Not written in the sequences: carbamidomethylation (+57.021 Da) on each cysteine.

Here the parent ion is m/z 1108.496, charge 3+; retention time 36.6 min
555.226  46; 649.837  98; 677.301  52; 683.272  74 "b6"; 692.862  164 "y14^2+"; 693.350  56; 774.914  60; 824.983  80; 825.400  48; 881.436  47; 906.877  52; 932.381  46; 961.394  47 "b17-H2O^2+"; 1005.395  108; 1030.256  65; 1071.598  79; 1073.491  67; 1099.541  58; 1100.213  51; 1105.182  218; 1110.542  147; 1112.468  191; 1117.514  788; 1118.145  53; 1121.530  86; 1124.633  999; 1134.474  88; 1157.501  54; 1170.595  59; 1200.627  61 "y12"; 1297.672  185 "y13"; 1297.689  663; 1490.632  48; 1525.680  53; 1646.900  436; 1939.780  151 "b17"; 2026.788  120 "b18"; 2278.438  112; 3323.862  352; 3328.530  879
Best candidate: YFGEEGVGHCGVCDICVSPPTGIDATQAAQK (low)

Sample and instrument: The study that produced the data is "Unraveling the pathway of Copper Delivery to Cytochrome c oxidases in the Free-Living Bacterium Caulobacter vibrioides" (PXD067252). The sample derives from Caulobacter vibrioides NA1000. Sample details: strain: NA1000; material: whole cells. The protease here was trypsin. The spectra were recorded on timsTOF Pro.